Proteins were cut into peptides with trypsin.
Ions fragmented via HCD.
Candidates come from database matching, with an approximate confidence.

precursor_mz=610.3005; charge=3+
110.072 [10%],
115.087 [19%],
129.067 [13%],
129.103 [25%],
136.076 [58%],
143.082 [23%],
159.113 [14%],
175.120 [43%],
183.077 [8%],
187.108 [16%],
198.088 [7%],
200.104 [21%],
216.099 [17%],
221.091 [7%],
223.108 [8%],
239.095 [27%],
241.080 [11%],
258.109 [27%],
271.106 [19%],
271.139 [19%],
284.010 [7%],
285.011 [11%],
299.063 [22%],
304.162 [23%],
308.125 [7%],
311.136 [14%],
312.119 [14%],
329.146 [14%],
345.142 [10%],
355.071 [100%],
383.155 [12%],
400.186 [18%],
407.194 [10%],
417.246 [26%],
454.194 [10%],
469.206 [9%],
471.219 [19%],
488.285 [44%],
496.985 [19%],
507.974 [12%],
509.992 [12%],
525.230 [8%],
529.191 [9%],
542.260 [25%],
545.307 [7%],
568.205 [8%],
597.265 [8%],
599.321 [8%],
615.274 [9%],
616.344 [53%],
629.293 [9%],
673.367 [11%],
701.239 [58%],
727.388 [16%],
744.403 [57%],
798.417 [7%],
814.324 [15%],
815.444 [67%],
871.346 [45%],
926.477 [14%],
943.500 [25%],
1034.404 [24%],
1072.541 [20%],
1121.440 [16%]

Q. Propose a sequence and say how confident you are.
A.
#1 AAQEAASQEQAQQALER (0.99)

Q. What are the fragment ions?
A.
a2: 115.087
b2: 143.082
y1: 175.120
internal SQ-H2O: 198.088
internal AQ: 200.104
internal SQ: 216.099
internal QE: 258.109
b3: 271.139
y2: 304.162
internal AQE-H2O: 311.136
internal AQE: 329.146
internal SQE: 345.142
b4-NH3: 383.155
b4: 400.186
y3: 417.246
b5-NH3: 454.194
b5: 471.219
y4: 488.285
b6-NH3: 525.230
b6: 542.260
y5-NH3: 599.321
y5: 616.344
b7: 629.293
y6: 744.403
y7-NH3: 798.417
y7: 815.444
y8-NH3: 926.477
y8: 943.500
y9: 1072.541
Apparently also in the isolation window: VSYGIGDEEHD, 2+, precursor 610.76. Ions: b2 187.108, y2 271.106, b4 407.194, y4 529.191, y6 701.239, y7 814.324, y8 871.346, y9 1034.404, y10 1121.440